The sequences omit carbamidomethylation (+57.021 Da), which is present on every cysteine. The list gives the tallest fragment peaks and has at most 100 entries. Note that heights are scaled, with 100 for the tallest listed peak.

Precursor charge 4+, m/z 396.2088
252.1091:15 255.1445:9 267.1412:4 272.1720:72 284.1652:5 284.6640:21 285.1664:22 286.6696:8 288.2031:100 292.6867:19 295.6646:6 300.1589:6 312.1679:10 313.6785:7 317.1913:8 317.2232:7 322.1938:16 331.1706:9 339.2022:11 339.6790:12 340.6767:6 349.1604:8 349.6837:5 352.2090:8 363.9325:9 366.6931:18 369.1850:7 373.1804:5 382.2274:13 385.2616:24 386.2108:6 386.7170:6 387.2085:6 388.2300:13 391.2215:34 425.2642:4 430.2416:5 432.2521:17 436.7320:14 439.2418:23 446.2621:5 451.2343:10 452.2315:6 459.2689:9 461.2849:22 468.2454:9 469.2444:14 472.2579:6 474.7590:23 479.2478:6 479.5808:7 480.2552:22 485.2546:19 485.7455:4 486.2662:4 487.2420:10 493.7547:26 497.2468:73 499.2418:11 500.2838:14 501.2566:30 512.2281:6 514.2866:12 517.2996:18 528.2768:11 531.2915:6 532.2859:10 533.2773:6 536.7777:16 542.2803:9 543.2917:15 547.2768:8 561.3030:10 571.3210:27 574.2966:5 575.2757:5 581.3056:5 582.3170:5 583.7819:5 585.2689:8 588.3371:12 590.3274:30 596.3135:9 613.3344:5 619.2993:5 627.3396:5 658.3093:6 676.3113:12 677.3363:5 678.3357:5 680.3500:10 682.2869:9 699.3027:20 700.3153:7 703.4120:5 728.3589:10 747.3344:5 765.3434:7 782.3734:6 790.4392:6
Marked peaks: 285.1664 is b(3); 288.2031 is y(2); 369.1850 is internal-RPD; 373.1804 is internal-TRD; 386.2108 is y(6)(2+); 436.7320 is y(7)(2+); 485.2546 is y(12)(3+); 493.7547 is y(8)(2+); 497.2468 is b(5); 500.2838 is y(4); 543.2917 is y(9)(2+); 596.3135 is b(6)
Possible identities: {"GARPDVNTRDPDIR": 0.99}
Mods: none
Formula: C64H108N24O23
Calculated monoisotopic mass: 1580.8019 Da
Error: +2.6 ppm
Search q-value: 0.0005
From protein: THUMP domain/methyltransferase domain protein (MXAN_1458, Q1DCA8)
Taxon: Myxococcus xanthus
Neutral mass: 1580.806 Da

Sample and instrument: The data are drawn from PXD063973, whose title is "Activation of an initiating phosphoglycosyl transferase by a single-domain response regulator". Sample from Myxococcus xanthus DK 1622. Sample details: strain: DK1622 background; material: cells. The digest was prepared with trypsin. How were the spectra acquired? On Orbitrap Exploris 480, using HCD.